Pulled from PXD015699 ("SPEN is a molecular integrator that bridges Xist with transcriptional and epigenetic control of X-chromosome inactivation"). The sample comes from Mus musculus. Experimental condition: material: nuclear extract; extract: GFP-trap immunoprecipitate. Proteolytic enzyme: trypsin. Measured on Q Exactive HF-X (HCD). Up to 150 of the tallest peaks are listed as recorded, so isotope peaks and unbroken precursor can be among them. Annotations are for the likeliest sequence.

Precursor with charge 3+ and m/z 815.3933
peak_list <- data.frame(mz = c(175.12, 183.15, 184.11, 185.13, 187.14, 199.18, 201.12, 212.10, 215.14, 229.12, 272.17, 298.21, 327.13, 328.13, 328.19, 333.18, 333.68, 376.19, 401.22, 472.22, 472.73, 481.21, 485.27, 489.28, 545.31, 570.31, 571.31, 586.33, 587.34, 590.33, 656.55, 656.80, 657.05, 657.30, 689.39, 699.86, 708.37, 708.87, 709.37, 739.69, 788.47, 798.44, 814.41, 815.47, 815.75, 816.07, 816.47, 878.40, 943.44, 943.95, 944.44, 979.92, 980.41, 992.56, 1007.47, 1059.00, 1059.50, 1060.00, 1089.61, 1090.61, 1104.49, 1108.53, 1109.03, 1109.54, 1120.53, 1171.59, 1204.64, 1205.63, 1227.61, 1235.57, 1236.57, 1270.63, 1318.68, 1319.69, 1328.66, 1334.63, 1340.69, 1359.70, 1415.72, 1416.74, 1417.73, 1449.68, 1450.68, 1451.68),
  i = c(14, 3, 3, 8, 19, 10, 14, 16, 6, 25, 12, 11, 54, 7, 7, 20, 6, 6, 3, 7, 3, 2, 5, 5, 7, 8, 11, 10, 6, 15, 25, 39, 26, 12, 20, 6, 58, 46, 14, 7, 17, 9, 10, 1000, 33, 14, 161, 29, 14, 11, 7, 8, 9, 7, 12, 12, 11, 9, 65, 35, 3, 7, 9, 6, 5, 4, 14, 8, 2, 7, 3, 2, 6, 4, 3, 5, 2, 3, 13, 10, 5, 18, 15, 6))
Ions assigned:
m/z 1227.61: y9
m/z 1340.69: y10 +L
m/z 943.44: y15++
m/z 1059.00: y17++ +CK
m/z 1108.53: y18++ +V
m/z 229.12: b2 +VE
m/z 328.19: b3 +V
m/z 1104.49: b10
m/z 201.12: a2
m/z 943.95: y15++ isotope
m/z 1059.50: y17++ isotope
m/z 1060.00: y17++ 2nd isotope
m/z 1109.03: y18++ isotope
Proposed peptide: VEVCKDESVDLEEFRNYLEK
Confidence in the match: 90%
Mods: none; Chemical formula: C106H166N26O38S; Monoisotopic mass: 2443.1577 Da; Error: +0.1 ppm; Backbone bonds with an ion: 5 of 19; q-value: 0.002; From protein: Microprocessor complex subunit DGCR8 (Dgcr8, Q9EQM6); Position in protein: 427-446; Measured neutral mass: 2443.158 Da; Residues whose order the peaks leave open: V1-E2, C4-K5, D6-D10, E12-K20